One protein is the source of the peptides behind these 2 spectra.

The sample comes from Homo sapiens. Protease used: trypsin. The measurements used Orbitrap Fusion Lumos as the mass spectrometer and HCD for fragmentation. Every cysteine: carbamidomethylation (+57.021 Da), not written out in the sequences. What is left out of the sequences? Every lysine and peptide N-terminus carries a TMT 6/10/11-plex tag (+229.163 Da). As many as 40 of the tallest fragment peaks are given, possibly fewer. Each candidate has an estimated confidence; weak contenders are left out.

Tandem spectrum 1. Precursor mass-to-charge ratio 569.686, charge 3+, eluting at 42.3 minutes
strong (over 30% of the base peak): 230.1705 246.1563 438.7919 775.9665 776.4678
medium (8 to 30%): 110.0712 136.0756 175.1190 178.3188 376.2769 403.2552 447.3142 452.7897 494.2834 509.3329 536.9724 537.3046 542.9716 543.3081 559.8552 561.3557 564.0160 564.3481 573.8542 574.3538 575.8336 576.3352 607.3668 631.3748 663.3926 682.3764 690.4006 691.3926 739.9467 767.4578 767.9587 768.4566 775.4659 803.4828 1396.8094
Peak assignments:
376.28 → y1 +K
447.31 → y2 +A
561.36 → y3 +N
690.40 → y4 +E
803.48 → y5 +I
403.26 → b3(2+) +MKS
452.79 → b4(2+) +V
509.33 → b5(2+) +I
573.85 → b6(2+) +E
564.02 → p-NH3(3+)
230.17 → intact tag
564.35 → p-NH3(3+) iso1
574.35 → b6(2+) iso1
Peptide call: MKSVIENAK
P(correct): 99%

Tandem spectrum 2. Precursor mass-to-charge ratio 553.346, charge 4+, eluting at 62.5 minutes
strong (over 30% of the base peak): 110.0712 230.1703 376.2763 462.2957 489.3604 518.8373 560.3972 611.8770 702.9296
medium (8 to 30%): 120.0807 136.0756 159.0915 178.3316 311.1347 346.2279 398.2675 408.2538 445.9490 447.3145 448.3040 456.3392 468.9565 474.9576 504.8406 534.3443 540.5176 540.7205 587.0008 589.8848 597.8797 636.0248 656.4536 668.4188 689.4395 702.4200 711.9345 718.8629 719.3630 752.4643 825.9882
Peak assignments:
376.28 → y1 +K
489.36 → y2 +L
560.40 → y3 +A
689.44 → y4 +E
398.27 → b3(2+) +KAH
462.30 → b4(2+) +Q
518.84 → b5(2+) +L
346.23 → b5(3+)
611.88 → b6(2+) +W
408.25 → b6(3+)
668.42 → b7(2+) +L
445.95 → b7(3+)
711.93 → b8(2+) +S
474.96 → b8(3+)
825.99 → b10(2+) +VE
702.93 → b8-H2O(2+)
752.46 → b9-H2O(2+)
110.07 → H immonium
159.09 → W immonium
230.17 → intact tag
Peptide call: KAHQLWLSVEALK
P(correct): 99%

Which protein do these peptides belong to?
MICOS complex subunit MIC60 (IMMT, Q16891).

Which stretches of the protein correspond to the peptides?
MKSVIENAK (305-313), KAHQLWLSVEALK (565-577).

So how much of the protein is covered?
The protein has 758 residues and they cover 22 of them (3%).